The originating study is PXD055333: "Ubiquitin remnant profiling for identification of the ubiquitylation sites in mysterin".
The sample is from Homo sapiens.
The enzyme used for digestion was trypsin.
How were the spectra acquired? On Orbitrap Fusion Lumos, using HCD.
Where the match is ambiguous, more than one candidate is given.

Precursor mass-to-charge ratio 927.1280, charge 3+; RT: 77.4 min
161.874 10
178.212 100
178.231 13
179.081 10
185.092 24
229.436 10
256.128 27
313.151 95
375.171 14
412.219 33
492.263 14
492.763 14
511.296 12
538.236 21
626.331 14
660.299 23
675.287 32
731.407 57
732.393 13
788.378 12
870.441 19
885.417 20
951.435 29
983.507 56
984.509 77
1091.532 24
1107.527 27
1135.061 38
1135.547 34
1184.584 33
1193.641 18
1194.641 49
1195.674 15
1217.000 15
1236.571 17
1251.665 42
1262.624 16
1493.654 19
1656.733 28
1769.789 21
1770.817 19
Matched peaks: 185.09: b2, 256.13: b3, 313.15: b4, 412.22: b5, 511.30: b6, 538.24: y5, 675.29: y6, 788.38: y7, 885.42: y15²⁺, 951.44: y8, 1091.53: y18²⁺, 1107.53: y10, 1135.06: y19²⁺, 1184.58: y20²⁺, 1236.57: y11, 1262.62: y22²⁺, 1493.65: y13, 1656.73: y14, 1769.79: y15
ID: [Acetyl]-AAAGVVSGK[GG]IIYEQEGVYIHSSC[Carbamidomethyl]GK, near certain
Mods: acetylation on the N-terminus, a diglycine remnant of ubiquitin on K9 and carbamidomethylation on C23; Molecular formula: C121H191N33O40S; Theoretical neutral mass: 2778.3647 Da; Protein match: TBC1 domain family member 15 (TBC1D15, Q8TC07); Protein's organism: Homo sapiens